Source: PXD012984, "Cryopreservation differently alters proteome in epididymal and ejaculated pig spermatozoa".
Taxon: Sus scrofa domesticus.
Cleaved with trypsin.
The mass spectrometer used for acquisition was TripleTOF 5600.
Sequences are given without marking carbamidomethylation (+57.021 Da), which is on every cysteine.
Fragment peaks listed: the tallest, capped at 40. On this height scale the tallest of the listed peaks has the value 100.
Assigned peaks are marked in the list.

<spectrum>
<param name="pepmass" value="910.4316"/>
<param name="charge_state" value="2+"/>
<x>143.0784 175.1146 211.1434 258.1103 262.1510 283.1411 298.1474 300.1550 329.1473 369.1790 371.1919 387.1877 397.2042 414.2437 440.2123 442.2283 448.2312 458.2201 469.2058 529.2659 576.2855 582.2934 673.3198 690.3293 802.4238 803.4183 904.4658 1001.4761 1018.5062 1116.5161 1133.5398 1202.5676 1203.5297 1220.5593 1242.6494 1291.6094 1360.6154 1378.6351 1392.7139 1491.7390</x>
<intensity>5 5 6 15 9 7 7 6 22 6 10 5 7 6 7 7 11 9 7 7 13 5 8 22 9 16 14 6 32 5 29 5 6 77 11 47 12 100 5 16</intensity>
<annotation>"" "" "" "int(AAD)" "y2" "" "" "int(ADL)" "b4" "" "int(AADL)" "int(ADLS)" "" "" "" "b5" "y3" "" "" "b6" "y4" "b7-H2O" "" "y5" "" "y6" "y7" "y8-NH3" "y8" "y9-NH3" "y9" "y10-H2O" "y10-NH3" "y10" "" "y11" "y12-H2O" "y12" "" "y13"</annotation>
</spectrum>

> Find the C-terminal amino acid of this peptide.
Arginine, symbol R.

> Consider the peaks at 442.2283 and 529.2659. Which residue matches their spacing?
For a gap of 87.0376, the match is serine (S), with residue mass 87.0320.

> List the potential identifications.
AAADLSASDNTLNQWSR, very high, 98%

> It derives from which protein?
Protein MENT (C4H1orf56, A0A8D0XNL4), residues 160 to 176; it is shared, with other genes numbering 1.